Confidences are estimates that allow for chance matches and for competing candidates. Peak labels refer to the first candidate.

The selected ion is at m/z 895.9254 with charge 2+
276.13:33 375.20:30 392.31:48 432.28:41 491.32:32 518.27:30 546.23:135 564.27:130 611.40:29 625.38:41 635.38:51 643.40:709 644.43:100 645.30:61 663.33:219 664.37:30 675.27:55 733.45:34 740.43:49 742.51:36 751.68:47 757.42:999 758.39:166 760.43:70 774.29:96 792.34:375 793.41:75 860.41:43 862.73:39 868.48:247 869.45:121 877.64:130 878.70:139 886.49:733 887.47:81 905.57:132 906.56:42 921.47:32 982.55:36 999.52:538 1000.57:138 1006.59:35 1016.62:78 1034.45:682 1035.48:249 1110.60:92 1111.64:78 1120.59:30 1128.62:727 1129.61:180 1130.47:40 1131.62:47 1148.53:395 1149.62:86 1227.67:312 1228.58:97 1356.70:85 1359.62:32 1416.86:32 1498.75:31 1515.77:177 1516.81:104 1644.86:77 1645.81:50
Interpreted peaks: {"y7": 757.42, "y8": 886.49, "y10": 1128.62, "y6": 643.40, "b9": 1034.45, "y9": 999.52, "b10": 1148.53, "b7": 792.34, "y11": 1227.67, "b9+i": 1035.48, "y8-H2O": 868.48, "b6": 663.33, "y10+i": 1129.61, "b14": 1515.77, "y7+i": 758.39, "y9+i": 1000.57, "b5-H2O or y5": 546.23, "b8": 905.57, "b5": 564.27, "b14+i": 1516.81, "y6+i": 644.43, "b7-H2O": 774.29, "y10-H2O": 1110.60, "b10+i": 1149.62, "y12": 1356.70, "b9-H2O": 1016.62, "b15": 1644.86, "b7+i": 793.41, "y13²⁺": 760.43, "a6": 635.38, "b15+i": 1645.81, "y7-NH3": 740.43, "b10-NH3": 1131.62, "b8+i": 906.56, "y4": 432.28, "y6-H2O": 625.38, "y9-NH3": 982.55, "a9": 1006.59, "y2": 276.13, "b12": 1359.62, "y9-H2O²⁺": 491.32, "b13": 1416.86, "b14-NH3": 1498.75, "a10": 1120.59, "b6+i": 664.37, "y3": 375.20}
Likeliest peptide: GDVYEVEIENPNGVEK [99%]
Formula: C77H119N19O30
Precursor error: -0.4 ppm
Bonds covered: 12 of 15
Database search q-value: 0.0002
Order taken from the database: G1-V3, P11-N12

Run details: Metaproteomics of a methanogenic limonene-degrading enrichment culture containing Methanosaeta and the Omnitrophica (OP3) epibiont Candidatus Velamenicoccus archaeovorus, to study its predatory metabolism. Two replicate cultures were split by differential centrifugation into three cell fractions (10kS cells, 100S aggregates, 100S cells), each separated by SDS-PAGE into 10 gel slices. Experimental condition: run type: fraction series; organism: Methanosaeta and Candidatus Velamenicoccus archaeovorus (enrichment culture); material: cells; medium: methanogenic medium with limonene as carbon source; extract: 10 000 S pellet (10kS cells); fraction: gel slice 04. Protein digestion was performed with trypsin. Instrument used: LTQ Orbitrap Velos. Fragmentation used: CID. The fragment scans are low resolution (about ±0.5 m/z).